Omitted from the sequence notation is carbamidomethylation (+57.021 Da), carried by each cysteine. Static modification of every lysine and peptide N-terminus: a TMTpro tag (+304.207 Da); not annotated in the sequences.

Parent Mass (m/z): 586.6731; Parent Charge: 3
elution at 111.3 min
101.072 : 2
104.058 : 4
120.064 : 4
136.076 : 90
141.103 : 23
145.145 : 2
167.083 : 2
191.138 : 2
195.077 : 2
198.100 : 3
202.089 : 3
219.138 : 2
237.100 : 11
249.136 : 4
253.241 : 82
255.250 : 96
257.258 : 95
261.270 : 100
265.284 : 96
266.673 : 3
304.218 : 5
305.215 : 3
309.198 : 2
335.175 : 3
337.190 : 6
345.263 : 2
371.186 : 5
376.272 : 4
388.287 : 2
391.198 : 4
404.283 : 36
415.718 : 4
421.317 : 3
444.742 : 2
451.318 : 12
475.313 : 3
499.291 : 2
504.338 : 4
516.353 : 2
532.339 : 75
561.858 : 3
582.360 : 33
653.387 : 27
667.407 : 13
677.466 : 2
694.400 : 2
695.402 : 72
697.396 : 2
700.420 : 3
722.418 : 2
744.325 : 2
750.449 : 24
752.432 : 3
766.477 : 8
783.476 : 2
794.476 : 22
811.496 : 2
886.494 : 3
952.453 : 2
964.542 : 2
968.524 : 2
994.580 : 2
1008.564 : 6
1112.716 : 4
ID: VQYVVDPAMK (confident, 99%)
Modified residues: only the fixed ones
Precursor mass error: -3.9 ppm
Bond coverage: 7 of 9
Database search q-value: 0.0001
Labelled peaks: 451.32 [y1], 582.36 [y2], 750.45 [y4], 964.54 [y6], 404.28 [b1], 532.34 [b2], 695.40 [b3], 794.48 [b4], 1008.56 [b6], 667.41 [a3], 766.48 [a4], 391.20 [internal QYV], 101.07 [imm(Q)], 136.08 [imm(Y)], 305.22 [tag ion]

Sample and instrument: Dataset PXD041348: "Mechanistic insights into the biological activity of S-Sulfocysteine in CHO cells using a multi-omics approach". Material from Cricetulus griseus was analysed. Recorded for this sample: run type: fraction series; strain: CHO-K1 GS; material: cells; extract: tryptic peptides, high pH reversed-phase fraction; fraction: fraction 3. Digested with trypsin. Spectrometer: timsTOF Pro.